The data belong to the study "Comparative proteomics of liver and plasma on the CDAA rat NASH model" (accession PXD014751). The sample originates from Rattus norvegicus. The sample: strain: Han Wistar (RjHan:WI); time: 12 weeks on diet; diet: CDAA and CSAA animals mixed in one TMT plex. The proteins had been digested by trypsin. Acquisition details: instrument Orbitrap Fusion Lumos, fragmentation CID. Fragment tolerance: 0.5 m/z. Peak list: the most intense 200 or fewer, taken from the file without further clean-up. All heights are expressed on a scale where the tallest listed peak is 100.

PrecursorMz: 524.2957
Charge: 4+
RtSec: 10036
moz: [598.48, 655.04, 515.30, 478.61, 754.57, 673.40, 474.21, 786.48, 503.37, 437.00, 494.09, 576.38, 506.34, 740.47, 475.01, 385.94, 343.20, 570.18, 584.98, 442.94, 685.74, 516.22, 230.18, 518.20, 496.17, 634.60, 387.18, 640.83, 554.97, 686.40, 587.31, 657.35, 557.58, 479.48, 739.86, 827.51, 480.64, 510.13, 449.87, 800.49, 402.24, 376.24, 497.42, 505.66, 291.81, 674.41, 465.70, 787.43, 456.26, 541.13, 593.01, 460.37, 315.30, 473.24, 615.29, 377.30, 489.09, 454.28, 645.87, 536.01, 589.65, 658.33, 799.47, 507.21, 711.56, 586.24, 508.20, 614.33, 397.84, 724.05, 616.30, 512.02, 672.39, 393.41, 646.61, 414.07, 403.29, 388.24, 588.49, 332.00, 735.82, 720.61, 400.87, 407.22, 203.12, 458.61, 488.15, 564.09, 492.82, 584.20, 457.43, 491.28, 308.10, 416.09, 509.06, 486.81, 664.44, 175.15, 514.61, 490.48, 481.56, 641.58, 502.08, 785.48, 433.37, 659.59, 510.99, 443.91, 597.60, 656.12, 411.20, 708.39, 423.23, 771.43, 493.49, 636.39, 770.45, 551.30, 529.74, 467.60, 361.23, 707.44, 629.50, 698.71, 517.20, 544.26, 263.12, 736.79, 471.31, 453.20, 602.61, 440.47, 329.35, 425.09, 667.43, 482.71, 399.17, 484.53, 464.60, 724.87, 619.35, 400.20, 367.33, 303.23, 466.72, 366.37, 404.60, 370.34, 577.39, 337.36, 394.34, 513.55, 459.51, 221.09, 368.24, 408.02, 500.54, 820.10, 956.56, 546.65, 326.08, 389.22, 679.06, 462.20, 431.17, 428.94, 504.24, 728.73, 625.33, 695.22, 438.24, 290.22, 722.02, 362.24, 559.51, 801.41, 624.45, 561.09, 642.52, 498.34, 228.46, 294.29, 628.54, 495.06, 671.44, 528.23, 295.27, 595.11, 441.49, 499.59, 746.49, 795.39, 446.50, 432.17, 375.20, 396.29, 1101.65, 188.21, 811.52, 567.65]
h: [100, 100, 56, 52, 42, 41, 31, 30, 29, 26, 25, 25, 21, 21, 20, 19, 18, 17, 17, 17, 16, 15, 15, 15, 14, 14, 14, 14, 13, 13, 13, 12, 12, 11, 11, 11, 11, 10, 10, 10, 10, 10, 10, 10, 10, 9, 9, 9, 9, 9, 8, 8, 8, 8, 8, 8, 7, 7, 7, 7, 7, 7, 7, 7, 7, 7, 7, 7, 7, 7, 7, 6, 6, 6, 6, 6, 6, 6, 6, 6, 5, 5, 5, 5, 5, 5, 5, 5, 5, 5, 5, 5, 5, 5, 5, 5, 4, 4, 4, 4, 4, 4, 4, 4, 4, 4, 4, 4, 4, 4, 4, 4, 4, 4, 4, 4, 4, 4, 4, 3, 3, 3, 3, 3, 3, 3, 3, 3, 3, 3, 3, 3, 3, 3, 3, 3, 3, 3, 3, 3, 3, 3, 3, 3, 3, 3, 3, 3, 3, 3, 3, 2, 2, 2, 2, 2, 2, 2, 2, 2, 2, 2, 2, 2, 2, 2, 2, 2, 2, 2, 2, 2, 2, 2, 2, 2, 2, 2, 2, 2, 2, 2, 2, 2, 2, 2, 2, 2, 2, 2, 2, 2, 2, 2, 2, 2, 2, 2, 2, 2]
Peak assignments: y1+ = 175.15 | y2+ = 290.22 | b1+ = 343.20 | b2+ = 456.26 | y4+ = 474.21 | y8++ = 497.42 | y9++ = 554.97 | b13+++ or y5-NH3+ = 570.18 | y15+++ = 584.98 | y5+ = 587.31 | y5+ isotope = 588.49 | y10++ = 598.48 | y11++ = 655.04 | b4+ = 673.40 | b4+ isotope = 674.41 | b10++ = 686.40 | y13++ = 739.86 | b11++ = 754.57 | b5+ = 786.48 | b5+ isotope = 787.43 | b8+ = 1101.65
Likeliest peptide: [+229.1629]-LLC[+57.0215]GLLSDRLHISPDR (99%)
Modifications: a TMT 6/10/11-plex tag on the N-terminus and carbamidomethylation on C3
Calculated mass: 2093.1618 Da
Precursor mass error: -3.9 ppm
Matched intensity: 31%
Backbone bonds with an ion: 13 of 15
Stretches of unproven order: R9-L10, S13-P14